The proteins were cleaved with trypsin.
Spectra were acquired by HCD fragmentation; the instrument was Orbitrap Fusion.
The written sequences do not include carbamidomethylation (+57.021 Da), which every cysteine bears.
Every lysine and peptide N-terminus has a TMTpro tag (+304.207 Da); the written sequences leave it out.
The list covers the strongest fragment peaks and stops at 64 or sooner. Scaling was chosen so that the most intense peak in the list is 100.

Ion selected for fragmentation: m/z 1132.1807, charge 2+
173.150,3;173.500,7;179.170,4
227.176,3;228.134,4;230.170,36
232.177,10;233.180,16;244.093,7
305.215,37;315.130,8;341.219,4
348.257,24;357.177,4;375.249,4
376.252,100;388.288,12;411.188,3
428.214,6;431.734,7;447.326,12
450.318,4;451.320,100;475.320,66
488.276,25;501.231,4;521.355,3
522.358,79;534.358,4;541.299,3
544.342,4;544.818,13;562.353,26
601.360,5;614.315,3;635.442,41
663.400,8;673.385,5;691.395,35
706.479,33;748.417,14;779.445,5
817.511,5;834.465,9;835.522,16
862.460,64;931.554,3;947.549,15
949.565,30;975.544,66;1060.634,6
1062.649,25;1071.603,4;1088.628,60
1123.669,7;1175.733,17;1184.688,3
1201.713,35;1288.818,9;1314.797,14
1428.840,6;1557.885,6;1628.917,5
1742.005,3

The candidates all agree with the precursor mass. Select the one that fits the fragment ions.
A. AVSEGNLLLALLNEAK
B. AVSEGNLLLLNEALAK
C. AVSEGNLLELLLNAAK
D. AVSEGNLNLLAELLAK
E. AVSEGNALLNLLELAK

B (AVSEGNLLLLNEALAK).

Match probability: 0.99
Peak annotations:
mz,ion
451.320,y1
522.358,y2
635.442,y3
706.479,y4
835.522,y5
949.565,y6
1062.649,y7
1175.733,y8
1288.818,y9
376.252,b1
475.320,b2
562.353,b3
691.395,b4
748.417,b5
862.460,b6
975.544,b7
1088.628,b8
1201.713,b9
1314.797,b10
1428.840,b11
1557.885,b12
1628.917,b13
1742.005,b14
817.511,y5-H2O
931.554,y6-H2O
544.342,b3-H2O
673.385,b4-H2O
1071.603,b8-NH3
1184.688,b9-NH3
348.257,a1
447.326,a2
534.358,a3
663.400,a4
834.465,a6
947.549,a7
1060.634,a8
1123.669,p-NH3^2
227.176,int. LL
228.134,int. NL
244.093,int. NE
315.130,int. NEA
341.219,int. NLL
357.177,int. LNE
428.214,int. LNEA
305.215,intact tag